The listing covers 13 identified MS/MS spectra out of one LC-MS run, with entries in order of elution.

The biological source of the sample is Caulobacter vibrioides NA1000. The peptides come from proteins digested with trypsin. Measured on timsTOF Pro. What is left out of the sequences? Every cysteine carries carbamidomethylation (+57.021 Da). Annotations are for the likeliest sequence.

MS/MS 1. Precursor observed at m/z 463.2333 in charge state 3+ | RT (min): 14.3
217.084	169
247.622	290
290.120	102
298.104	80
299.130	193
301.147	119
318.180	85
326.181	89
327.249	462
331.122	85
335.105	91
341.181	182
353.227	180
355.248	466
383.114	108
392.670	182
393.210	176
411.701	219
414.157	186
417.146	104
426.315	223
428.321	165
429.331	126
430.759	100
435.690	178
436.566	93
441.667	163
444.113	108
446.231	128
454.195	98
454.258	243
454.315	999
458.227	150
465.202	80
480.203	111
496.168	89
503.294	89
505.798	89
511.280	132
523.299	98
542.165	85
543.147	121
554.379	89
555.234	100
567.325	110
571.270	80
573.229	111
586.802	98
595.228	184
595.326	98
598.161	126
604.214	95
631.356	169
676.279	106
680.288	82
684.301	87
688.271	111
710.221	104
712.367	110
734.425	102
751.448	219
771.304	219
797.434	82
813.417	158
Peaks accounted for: 688.27 (y(5)), 355.25 (b(3) +RVV), 454.32 (b(4) +V), 555.23 (y(4)-H2O), 771.30 (y(6)-CH4SO), 751.45 (b(7)-CH4SO), 797.43 (b(7)-H2O), 327.25 (a(3)), 542.17 (int(DHCE))
Shortlist:
* RVVVVM[+15.9949]DHCEK, probability 90%
Backbone bonds with an ion: 3 of 10 | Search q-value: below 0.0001

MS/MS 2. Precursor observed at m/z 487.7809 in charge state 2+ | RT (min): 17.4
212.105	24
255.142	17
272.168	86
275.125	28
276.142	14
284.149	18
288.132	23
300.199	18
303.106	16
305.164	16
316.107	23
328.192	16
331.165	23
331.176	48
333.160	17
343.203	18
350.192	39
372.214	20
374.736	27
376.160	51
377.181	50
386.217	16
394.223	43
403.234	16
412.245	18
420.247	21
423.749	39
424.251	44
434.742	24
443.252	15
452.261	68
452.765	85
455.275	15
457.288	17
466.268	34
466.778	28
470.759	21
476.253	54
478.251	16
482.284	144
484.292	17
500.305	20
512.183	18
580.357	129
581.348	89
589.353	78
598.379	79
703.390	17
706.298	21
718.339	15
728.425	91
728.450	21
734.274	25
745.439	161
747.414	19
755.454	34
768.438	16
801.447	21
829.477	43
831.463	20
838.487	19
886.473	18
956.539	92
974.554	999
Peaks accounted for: 272.17 (y(2) +PR), 598.38 (y(5) +VAR), 745.44 (y(6) +F), 423.75 (y(7) 2+ +T), 452.26 (y(8) 2+ +G), 377.18 (b(4)), 476.25 (b(5) +V), 703.39 (b(7) +AR), 255.14 (y(2)-NH3), 482.28 (y(4)-NH3), 581.35 (y(5)-NH3), 728.43 (y(6)-NH3), 829.48 (y(7)-NH3), 886.47 (y(8)-NH3), 443.25 (y(8)-H2O 2+), 212.11 (b(3)-H2O), 974.55 (precursor)
Shortlist:
* AGTFVARPR, probability 99%
Backbone bonds with an ion: 6 of 8 | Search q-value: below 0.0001

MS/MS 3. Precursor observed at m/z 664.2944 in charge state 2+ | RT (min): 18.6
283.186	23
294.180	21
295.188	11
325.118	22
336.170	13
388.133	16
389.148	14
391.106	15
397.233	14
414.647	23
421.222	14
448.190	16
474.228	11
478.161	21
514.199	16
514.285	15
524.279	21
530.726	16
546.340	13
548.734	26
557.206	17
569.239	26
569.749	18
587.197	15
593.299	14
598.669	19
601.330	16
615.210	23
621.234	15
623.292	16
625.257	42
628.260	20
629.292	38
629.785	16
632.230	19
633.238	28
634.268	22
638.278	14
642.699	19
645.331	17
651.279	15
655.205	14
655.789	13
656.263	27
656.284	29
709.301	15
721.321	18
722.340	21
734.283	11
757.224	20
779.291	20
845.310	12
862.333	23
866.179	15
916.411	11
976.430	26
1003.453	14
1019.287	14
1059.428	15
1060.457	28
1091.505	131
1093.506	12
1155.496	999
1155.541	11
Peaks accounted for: 294.18 (y(2) +FK), 524.28 (y(4) +ET), 1155.50 (y(10)), 722.34 (y(6)-CH4SO), 1091.51 (y(10)-CH4SO), 569.24 (y(10)-H2O 2+), 569.75 (y(10)-NH3 2+), 655.79 (precursor-NH3 2+), 478.16 (int(SQM[+15.9949]D)), 632.23 (int(PGSQM[+15.9949]D))
Shortlist:
* ATPGSQM[+15.9949]DETFK, probability 85%
Backbone bonds with an ion: 3 of 11 | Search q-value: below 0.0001

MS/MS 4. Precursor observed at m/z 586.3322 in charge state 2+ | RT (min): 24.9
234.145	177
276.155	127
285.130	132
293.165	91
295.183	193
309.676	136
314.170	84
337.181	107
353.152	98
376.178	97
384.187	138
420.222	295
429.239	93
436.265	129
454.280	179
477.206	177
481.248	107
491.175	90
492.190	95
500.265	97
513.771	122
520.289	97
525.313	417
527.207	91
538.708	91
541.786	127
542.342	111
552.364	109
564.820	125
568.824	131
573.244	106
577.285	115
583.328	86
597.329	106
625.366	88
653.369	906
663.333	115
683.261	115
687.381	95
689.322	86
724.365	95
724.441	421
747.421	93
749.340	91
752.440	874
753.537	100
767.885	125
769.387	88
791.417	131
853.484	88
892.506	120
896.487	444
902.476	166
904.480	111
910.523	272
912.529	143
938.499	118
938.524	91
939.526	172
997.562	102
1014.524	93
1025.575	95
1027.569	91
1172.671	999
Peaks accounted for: 234.15 (y(2) +SK), 420.22 (y(3) +W), 902.48 (y(8)), 454.28 (b(4)), 525.31 (b(5) +A), 653.37 (b(6) +Q), 752.44 (b(7) +V), 938.52 (b(8) +W), 997.56 (y(9)-H2O), 436.27 (b(4)-H2O), 724.44 (a(7)), 910.52 (a(8)), 384.19 (int(PSAQ))
Shortlist:
* RIPSAQVWSK, probability 99%
Backbone bonds with an ion: 6 of 9 | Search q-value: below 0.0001

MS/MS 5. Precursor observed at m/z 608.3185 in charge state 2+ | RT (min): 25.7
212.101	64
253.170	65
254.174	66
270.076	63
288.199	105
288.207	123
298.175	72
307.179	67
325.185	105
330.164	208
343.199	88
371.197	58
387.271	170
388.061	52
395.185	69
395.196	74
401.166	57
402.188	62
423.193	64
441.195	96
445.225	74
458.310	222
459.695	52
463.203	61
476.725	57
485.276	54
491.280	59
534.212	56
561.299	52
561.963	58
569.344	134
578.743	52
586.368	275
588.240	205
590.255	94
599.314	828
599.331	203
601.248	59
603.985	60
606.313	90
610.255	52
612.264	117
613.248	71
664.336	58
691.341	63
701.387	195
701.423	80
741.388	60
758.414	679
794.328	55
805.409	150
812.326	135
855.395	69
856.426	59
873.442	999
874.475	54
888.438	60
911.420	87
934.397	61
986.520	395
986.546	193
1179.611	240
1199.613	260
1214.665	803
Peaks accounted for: 288.21 (y(2) +LR), 387.27 (y(3) +V), 458.31 (y(4) +A), 586.37 (y(5) +Q), 701.39 (y(6) +D), 758.41 (y(7) +G), 873.44 (y(8) +D), 986.52 (y(9) +I), 343.20 (b(3) +QTI), 569.34 (y(5)-NH3), 741.39 (y(7)-NH3), 371.20 (y(7)-NH3 2+), 856.43 (y(8)-NH3), 212.10 (b(2)-H2O), 325.19 (b(3)-H2O), 441.20 (b(4)-NH3), 612.26 (b(6)-H2O), 613.25 (b(6)-NH3), 911.42 (b(9)-NH3), 599.31 (precursor-H2O 2+), 330.16 (int(TID)), 401.17 (int(IDGD))
Shortlist:
* QTIDGDQAVLR, probability 99%
Backbone bonds with an ion: 8 of 10 | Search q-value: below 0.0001

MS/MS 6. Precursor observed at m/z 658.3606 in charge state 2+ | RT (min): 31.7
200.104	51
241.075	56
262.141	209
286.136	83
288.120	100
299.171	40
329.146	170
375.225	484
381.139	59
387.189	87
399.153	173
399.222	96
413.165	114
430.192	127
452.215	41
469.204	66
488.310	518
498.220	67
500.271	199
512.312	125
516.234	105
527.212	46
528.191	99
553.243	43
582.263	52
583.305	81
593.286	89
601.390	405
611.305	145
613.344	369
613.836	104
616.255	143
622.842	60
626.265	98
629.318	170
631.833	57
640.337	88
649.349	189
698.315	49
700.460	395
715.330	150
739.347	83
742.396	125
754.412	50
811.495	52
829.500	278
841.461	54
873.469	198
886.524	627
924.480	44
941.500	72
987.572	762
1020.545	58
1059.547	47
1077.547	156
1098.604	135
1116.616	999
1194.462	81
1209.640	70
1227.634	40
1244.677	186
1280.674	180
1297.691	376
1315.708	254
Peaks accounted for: 262.14 (y(2) +DK), 375.23 (y(3) +I), 488.31 (y(4) +I), 601.39 (y(5) +I), 700.46 (y(6) +V), 829.50 (y(7) +E), 886.52 (y(8) +G), 987.57 (y(9) +T), 1116.62 (y(10) +E), 1244.68 (y(11) +Q), 622.84 (y(11) 2+), 200.10 (b(2) +AQ), 329.15 (b(3) +E), 430.19 (b(4) +T), 616.26 (b(6) +GE), 715.33 (b(7) +V), 941.50 (b(9) +II), 811.50 (y(7)-H2O), 1098.60 (y(10)-H2O), 1227.63 (y(11)-NH3), 613.84 (y(11)-H2O 2+), 413.17 (b(4)-NH3), 469.20 (b(5)-H2O), 924.48 (b(9)-NH3), 649.35 (precursor-H2O 2+), 1315.71 (precursor), 288.12 (int(ETG)), 387.19 (int(TGEV)), 399.22 (int(GEVI))
Shortlist:
* AQETGEVIIIDK, probability 99%
Backbone bonds with an ion: 10 of 11 | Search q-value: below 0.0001

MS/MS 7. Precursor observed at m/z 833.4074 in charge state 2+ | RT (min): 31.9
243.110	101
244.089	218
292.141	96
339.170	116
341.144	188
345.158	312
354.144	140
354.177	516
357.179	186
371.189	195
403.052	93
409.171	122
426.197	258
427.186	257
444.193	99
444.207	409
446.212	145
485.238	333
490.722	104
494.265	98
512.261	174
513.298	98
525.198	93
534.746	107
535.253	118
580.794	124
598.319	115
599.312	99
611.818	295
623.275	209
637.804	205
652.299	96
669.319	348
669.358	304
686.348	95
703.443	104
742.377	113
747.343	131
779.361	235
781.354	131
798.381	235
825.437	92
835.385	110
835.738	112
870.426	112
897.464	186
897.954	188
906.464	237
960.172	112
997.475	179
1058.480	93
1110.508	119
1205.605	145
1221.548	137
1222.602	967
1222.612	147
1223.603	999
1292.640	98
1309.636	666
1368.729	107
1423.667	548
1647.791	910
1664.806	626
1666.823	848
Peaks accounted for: 535.25 (y(4)), 534.75 (y(9) 2+), 1309.64 (y(12) +AGI), 357.18 (b(3) +ARE), 485.24 (b(5) +AG), 598.32 (b(6) +I), 669.36 (b(7) +A), 490.72 (y(8)-NH3 2+), 1221.55 (y(11)-NH3), 339.17 (b(3)-H2O)
Shortlist:
* AREAGIAMMVTICDK, probability 90%
Backbone bonds with an ion: 5 of 14 | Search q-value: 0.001

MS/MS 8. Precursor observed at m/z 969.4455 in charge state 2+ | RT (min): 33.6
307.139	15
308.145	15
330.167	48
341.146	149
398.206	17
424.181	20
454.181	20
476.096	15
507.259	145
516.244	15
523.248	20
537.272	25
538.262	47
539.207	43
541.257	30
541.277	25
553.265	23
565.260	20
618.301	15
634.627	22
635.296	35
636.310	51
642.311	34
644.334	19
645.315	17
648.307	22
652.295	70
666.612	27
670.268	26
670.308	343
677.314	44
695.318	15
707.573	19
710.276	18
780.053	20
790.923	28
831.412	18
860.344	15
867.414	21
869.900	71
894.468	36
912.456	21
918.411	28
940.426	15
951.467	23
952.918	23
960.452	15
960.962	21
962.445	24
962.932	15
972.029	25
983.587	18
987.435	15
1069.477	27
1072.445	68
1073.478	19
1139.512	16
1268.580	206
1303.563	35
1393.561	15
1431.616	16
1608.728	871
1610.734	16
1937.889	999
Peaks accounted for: 307.14 (y(2) +CK), 507.26 (y(4) +SL), 636.31 (y(5) +E), 1072.45 (y(9)), 1268.58 (y(11) +PV), 1608.73 (y(15)), 330.17 (b(3) +SLE), 541.26 (b(6) +PGG), 670.31 (b(7) +E), 1139.51 (b(12)), 1431.62 (b(14) +YE), 618.30 (y(5)-H2O), 523.25 (b(6)-H2O), 652.30 (b(7)-H2O), 642.31 (a(7)), 960.45 (precursor-H2O 2+), 341.15 (int(EPGG))
Shortlist:
* SLEPGGEPVSADYESLCK, probability 90%
Backbone bonds with an ion: 8 of 17 | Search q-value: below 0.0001

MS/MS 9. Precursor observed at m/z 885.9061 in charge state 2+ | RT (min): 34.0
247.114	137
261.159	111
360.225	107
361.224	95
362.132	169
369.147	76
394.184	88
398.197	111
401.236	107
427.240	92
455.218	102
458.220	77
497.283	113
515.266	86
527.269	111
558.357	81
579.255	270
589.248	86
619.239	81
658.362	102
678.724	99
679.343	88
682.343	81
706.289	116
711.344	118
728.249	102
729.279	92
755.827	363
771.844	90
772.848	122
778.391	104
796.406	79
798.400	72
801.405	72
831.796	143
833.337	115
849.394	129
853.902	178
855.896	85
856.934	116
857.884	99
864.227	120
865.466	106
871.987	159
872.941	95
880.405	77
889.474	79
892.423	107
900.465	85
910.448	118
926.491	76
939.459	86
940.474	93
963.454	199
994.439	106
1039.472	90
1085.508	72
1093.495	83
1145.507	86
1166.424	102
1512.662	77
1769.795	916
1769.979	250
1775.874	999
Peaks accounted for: 579.26 (y(5)), 892.42 (y(8) +DVV), 963.45 (y(9) +A), 706.29 (y(13) 2+), 755.83 (y(14) 2+ +V), 261.16 (b(2) +IF), 360.23 (b(3) +V), 1093.50 (b(10)), 853.90 (precursor-CH4SO 2+)
Shortlist:
* IFVM[+15.9949]DGEADVVAM[+15.9949]DAR, probability 90%
Backbone bonds with an ion: 6 of 15 | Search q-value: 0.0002

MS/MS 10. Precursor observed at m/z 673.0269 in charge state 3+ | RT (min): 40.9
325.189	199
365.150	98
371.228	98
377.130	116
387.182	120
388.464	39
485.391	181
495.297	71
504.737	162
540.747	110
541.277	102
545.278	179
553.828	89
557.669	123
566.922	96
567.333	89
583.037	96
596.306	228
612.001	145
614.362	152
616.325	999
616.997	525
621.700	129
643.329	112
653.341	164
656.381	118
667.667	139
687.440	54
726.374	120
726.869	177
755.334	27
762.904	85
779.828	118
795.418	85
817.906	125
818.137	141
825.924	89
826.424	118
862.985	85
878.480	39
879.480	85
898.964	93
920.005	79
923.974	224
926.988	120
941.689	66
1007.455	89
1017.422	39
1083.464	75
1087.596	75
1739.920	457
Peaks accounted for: 387.18 (y(6) 2+), 596.31 (y(10) 2+), 726.37 (y(12) 2+ +FL), 825.92 (y(14) 2+ +QA), 923.97 (y(16) 2+ +PV), 616.33 (y(16) 3+), 495.30 (b(5)), 755.33 (y(6)-H2O), 726.87 (y(12) 2+ iso1), 826.42 (y(14) 2+ iso1)
Shortlist:
* GLPVQAFLPALHPDDRDR, probability 90%
Backbone bonds with an ion: 6 of 17 | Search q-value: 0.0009

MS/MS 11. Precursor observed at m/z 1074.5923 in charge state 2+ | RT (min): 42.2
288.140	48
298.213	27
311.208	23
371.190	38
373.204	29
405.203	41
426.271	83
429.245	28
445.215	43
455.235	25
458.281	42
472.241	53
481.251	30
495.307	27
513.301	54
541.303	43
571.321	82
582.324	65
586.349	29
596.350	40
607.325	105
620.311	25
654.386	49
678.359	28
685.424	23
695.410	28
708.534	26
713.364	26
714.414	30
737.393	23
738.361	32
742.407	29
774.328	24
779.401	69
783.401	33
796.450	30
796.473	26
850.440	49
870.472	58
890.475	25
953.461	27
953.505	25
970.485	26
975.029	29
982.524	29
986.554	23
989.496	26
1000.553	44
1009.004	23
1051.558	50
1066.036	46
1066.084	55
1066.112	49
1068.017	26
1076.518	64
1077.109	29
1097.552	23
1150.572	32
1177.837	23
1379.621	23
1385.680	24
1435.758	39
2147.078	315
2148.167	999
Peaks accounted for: 607.33 (y(5)), 678.36 (y(6) +A), 779.40 (y(7) +T), 850.44 (y(8) +A), 1435.76 (y(14)), 890.48 (y(18) 2+), 982.52 (y(20) 2+ +LA), 298.21 (b(3) +IAL), 426.27 (b(5) +AG), 513.30 (b(6) +S), 596.35 (b(7)-H2O), 695.41 (b(8)-H2O), 796.45 (b(9)-H2O), 1066.08 (precursor-NH3 2+), 2148.17 (precursor)
Shortlist:
* IALAGSTVTGQVSLATAEVGFR, probability 90%
Backbone bonds with an ion: 10 of 21 | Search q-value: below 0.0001

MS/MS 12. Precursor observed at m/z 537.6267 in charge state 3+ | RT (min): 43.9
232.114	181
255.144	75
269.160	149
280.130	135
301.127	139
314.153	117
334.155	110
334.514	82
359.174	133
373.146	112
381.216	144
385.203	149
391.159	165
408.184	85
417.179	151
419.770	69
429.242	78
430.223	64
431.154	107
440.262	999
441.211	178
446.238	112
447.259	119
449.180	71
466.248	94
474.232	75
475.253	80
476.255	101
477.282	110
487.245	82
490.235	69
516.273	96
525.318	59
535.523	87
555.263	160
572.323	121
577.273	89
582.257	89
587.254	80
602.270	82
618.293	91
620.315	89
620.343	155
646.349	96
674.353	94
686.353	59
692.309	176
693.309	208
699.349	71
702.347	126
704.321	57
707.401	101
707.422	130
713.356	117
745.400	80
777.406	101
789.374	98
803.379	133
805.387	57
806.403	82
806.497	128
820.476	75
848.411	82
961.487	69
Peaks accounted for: 440.26 (y(4)), 269.16 (y(5) 2+ +P), 707.42 (y(7) +GI), 806.50 (y(8) +V), 577.27 (b(5)), 692.31 (b(6) +D), 805.39 (b(7) +L), 961.49 (b(9) +VG), 255.14 (y(2)-NH3), 646.35 (y(12)-H2O 2+), 391.16 (int(QFD)), 446.24 (int(LGQF)), 475.25 (int(FDLV))
Shortlist:
* MLGQFDLVGIPPAPR, probability 99%
Backbone bonds with an ion: 7 of 14 | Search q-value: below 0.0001

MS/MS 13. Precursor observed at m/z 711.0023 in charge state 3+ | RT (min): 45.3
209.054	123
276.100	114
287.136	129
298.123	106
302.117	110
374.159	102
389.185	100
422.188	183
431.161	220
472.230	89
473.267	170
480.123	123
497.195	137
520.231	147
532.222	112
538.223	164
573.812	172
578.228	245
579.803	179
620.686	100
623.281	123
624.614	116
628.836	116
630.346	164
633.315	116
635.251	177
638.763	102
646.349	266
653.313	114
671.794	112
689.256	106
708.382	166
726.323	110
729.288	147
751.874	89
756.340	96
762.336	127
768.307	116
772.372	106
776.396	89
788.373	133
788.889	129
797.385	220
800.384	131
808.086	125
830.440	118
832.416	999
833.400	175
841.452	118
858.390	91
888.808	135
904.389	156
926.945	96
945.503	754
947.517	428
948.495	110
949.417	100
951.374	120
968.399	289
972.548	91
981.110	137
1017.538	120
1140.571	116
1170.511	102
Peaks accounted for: 646.35 (y(6)), 832.42 (y(8) +GE), 945.50 (y(9) +L), 797.39 (y(15) 2+), 538.22 (b(5)), 968.40 (b(9)), 788.37 (y(15)-H2O 2+), 302.12 (b(3)-H2O), 520.23 (b(5)-H2O), 431.16 (int(PSMD)), 578.23 (int(PSMDF))
Shortlist:
* SMTFAPSMDFALGETADAIR, probability 90%
Backbone bonds with an ion: 5 of 19 | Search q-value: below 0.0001